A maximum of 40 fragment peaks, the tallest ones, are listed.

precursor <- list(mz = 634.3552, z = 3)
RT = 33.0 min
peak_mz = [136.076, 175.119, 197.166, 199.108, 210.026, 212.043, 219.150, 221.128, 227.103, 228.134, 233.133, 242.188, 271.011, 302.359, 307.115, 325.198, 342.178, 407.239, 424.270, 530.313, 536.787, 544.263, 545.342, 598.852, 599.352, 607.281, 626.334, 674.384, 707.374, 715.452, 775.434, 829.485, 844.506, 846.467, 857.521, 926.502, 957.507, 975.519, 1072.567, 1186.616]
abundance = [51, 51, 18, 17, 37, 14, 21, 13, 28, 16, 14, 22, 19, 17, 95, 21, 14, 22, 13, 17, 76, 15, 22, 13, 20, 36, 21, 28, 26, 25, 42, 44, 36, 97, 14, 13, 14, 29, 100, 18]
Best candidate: KIFVGGLNPEATEEKIR
Reliability: very strong, 99%
Other possibilities: none close
Molecular formula: C85H141N23O26 | Calculated monoisotopic mass: 1900.0418 Da | Backbone bonds with an ion: 10 of 16 | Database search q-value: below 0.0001 | Residues the ladder does not order: K1-I2, F3-V4, G6-L7, E13-I16
Ion assignments:
175.119	y1
674.384	y5
775.434	y6
846.467	y7
975.519	y8
1072.567	y9
536.787	y9++
1186.616	y10
707.374	y13++
242.188	b2
545.342	b5
715.452	b7
829.485	b8
957.507	y8-H2O
199.108	int. PE-CO
227.103	int. PE
228.134	int. LN
342.178	int. GGLN

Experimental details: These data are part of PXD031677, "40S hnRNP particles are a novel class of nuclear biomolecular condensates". The sample derives from Homo sapiens. The digest was prepared with trypsin.